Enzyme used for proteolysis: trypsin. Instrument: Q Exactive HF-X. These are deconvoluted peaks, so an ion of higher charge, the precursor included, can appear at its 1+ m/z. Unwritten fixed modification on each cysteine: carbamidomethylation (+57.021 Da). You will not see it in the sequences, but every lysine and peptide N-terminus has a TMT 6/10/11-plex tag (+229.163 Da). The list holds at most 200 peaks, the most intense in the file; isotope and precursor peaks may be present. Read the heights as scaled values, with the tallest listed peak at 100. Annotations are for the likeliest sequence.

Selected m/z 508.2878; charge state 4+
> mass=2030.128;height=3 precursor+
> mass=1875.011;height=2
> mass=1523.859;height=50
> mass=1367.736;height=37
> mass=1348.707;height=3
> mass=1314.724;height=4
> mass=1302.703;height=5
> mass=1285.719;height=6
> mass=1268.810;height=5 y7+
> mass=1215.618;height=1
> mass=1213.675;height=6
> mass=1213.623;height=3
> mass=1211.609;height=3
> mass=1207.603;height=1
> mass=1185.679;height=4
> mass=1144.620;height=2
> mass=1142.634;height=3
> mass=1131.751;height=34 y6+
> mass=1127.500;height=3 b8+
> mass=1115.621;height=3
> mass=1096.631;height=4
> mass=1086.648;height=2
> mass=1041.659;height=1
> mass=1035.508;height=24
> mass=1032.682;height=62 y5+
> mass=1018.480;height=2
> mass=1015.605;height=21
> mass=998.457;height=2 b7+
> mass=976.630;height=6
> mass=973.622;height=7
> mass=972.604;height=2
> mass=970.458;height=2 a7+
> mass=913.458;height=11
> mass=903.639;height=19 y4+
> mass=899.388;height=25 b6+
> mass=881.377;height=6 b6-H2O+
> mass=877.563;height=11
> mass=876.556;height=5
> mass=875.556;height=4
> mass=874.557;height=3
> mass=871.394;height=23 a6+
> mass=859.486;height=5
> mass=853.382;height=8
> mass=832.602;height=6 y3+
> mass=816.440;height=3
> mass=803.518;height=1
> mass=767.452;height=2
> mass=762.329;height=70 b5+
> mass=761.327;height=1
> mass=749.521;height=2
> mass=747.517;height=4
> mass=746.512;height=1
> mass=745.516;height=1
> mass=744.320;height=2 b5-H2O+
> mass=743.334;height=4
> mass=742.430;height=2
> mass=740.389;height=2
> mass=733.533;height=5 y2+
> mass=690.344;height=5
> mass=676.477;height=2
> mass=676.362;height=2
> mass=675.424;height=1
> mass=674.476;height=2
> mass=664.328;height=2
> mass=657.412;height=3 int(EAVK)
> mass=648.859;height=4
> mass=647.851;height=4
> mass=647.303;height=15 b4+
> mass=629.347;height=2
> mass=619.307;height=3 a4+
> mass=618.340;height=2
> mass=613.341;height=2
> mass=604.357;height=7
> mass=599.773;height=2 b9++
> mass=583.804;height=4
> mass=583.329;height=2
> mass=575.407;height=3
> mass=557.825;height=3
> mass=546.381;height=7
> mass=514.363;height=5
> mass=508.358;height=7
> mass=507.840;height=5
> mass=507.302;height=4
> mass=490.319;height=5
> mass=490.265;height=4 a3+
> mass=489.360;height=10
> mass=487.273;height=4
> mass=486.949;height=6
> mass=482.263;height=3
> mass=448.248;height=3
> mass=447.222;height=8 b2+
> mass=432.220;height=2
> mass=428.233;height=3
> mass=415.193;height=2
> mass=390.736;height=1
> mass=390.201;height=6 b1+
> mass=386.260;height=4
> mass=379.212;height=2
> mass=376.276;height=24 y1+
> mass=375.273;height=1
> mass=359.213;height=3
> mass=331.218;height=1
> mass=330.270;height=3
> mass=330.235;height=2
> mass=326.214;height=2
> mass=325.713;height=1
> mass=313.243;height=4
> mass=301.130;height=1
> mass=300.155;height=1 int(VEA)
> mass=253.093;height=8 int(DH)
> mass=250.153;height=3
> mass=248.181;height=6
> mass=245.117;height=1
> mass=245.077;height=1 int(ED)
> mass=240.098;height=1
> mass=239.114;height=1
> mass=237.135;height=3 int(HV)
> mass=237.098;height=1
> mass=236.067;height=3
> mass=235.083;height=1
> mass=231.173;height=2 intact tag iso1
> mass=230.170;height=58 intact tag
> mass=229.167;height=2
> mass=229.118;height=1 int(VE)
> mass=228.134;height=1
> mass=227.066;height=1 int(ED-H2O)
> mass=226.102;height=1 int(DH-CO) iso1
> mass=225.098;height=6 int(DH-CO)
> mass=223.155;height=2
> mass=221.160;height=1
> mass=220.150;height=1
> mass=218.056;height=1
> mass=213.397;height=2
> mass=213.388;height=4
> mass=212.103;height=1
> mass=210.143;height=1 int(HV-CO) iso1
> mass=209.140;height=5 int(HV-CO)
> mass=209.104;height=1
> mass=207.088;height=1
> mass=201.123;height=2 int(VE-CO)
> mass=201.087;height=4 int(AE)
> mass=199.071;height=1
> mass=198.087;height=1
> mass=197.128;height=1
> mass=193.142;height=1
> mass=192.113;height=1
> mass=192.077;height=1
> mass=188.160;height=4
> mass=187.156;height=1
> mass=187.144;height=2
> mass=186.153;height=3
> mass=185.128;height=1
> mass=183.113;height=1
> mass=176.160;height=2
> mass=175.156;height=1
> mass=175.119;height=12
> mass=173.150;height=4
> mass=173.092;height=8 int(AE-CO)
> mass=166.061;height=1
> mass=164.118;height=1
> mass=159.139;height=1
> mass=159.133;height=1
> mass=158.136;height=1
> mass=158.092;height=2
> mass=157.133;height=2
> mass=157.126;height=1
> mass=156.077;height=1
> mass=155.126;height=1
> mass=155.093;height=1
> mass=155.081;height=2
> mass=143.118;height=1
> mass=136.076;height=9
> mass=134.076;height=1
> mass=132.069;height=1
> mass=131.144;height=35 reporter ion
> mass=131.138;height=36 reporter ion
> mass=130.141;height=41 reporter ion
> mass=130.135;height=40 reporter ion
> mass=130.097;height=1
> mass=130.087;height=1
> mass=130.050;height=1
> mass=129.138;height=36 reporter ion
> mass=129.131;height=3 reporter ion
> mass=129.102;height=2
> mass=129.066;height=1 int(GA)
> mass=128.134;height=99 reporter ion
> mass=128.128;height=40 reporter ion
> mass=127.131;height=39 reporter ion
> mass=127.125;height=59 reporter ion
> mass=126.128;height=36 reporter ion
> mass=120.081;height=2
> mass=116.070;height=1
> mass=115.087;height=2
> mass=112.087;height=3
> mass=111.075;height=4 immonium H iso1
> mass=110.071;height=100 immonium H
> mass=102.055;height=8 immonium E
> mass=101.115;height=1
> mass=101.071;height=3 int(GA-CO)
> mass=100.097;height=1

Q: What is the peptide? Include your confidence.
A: CGAEDHVEAVKK, 0.99

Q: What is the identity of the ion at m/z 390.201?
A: The peak at m/z 390.201 comes from b1+, that is, the first residue (C), charge 1+.

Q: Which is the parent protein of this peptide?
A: Alanyl-tRNA editing protein Aarsd1 (AARSD1, Q9BTE6), residues 266 to 277.

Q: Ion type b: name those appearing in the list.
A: b1, b2, b4, b5, b6, b7, b8 and b9.

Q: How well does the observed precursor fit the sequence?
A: From the calculated m/z, 508.2882, an error of -0.7 ppm follows.